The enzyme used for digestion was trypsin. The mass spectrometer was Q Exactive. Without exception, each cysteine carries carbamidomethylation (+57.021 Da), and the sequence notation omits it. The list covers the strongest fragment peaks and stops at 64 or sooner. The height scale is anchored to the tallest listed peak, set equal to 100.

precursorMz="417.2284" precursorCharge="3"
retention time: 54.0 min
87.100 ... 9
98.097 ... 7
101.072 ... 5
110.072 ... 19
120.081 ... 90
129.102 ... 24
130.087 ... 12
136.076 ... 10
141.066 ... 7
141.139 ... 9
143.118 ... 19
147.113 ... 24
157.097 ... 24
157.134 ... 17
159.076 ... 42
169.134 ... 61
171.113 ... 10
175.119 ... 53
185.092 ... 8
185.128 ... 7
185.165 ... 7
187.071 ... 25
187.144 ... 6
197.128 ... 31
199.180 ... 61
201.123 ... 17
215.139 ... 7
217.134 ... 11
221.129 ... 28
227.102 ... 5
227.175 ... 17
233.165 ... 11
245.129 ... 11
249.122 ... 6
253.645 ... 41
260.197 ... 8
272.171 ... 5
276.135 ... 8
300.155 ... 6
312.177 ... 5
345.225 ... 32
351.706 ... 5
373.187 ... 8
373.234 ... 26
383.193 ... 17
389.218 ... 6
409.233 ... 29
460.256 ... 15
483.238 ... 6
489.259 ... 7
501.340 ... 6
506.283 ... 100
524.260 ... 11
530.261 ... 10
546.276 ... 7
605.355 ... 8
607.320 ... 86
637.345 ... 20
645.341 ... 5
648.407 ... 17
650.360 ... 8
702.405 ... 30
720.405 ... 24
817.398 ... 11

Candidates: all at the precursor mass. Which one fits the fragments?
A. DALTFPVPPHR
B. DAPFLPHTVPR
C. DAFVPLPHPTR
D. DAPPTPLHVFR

A; DALTFPVPPHR. The b and y ions that match come to 10 for A, 3 for B, 6 for C and 2 for D.

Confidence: 0.99
Fragment matches: 110.07 imm. H; 120.08 imm. F; 159.08 a2; 175.12 y1; 187.07 b2; 245.13 y4-NH3(2+); 253.65 y4(2+); 300.16 b3; 312.18 y2; 351.71 y6(2+); 383.19 b4-H2O; 409.23 y3; 489.26 y4-NH3; 506.28 y4; 530.26 b5-H2O; 605.36 y5; 702.41 y6